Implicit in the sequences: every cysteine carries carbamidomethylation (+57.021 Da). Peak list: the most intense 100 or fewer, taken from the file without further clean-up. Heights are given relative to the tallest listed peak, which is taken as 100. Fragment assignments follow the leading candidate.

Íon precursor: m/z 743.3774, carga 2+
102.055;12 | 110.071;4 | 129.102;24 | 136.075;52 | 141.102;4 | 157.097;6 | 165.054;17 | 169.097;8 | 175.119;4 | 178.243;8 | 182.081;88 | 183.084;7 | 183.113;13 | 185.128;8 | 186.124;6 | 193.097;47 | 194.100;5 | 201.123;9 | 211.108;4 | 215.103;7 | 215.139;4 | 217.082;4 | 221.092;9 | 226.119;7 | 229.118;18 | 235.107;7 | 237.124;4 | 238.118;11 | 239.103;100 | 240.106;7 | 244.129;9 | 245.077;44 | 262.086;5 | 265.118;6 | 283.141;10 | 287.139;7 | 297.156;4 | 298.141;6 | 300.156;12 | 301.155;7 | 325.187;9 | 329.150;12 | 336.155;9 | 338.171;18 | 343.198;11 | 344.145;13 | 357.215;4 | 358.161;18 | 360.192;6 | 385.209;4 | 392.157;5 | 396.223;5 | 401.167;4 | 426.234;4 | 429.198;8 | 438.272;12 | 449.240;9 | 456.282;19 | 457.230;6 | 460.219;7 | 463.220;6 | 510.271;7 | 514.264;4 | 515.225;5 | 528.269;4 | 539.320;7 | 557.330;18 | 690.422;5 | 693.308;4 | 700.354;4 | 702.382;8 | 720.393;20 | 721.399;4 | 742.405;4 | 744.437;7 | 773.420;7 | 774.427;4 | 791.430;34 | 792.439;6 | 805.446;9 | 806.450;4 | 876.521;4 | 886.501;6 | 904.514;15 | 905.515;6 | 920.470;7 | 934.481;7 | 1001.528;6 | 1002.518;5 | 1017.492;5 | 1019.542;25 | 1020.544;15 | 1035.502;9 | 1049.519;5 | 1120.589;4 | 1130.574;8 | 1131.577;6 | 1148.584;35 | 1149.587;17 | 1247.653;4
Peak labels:
* 102.055 = Imm-E
* 129.102 = int(VG-CO)
* 136.075 = Imm-Y
* 157.097 = int(VG)
* 182.081 = y1+
* 183.084 = y1+ isotope
* 185.128 = int(AL)
* 201.123 = int(LD-CO)
* 215.103 = b2+
* 215.139 = int(LT)
* 217.082 = int(DE-CO)
* 221.092 = y2-H2O+
* 229.118 = int(LD)
* 235.107 = int(YA)
* 237.124 = int(TY-CO)
* 239.103 = y2+
* 240.106 = y2+ isotope
* 244.129 = int(DK)
* 245.077 = int(DE)
* 265.118 = int(TY)
* 300.156 = int(ALD)
* 325.187 = b3-H2O+
* 336.155 = int(TYA)
* 338.171 = y3+
* 343.198 = b3+
* 344.145 = int(DEV)
* 357.215 = int(DKL)
* 358.161 = int(LDE)
* 396.223 = b7++
* 401.167 = int(DEVG)
* 429.198 = int(ALDE)
* 438.272 = b4-H2O+
* 449.240 = int(LTYA)
* 456.282 = b4+
* 457.230 = int(LDEV)
* 463.220 = int(YALD)
* 510.271 = b9++
* 539.320 = b5-H2O+
* 557.330 = b5+
* 702.382 = b6-H2O+
* 720.393 = b6+
* 721.399 = b6+ isotope
* 773.420 = b7-H2O+
* 774.427 = b7-H2O+ isotope
* 791.430 = b7+
* 792.439 = b7+ isotope
* 876.521 = a8+
* 886.501 = b8-H2O+
* 904.514 = b8+
* 905.515 = b8+ isotope
* 1001.528 = b9-H2O+
* 1002.518 = b9-NH3+
* 1019.542 = b9+
* 1020.544 = b9+ isotope
* 1120.589 = a10+
* 1130.574 = b10-H2O+
* 1131.577 = b10-H2O+ isotope
* 1148.584 = b10+
* 1149.587 = b10+ isotope
* 1247.653 = b11+
Call: VDKLTYALDEVGY (confidence 99%)
Modifications: none
Chemical formula: C68H104N14O23
Explained intensity: 74%
Backbone bonds with an ion: 11 of 12
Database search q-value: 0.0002
Specificity: one end was not made by the enzyme

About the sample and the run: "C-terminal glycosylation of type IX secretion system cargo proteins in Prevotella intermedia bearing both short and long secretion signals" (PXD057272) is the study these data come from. Biological source: Prevotella intermedia ATCC 25611 = DSM 20706. Experimental condition: strain: ATCC 25611; medium: brain-heart infusion and tryptic soy broth with hemin, vitamin K and cysteine; time: 24 h growth. The digesting enzyme was trypsin. Note that the instrument was Orbitrap Fusion Lumos.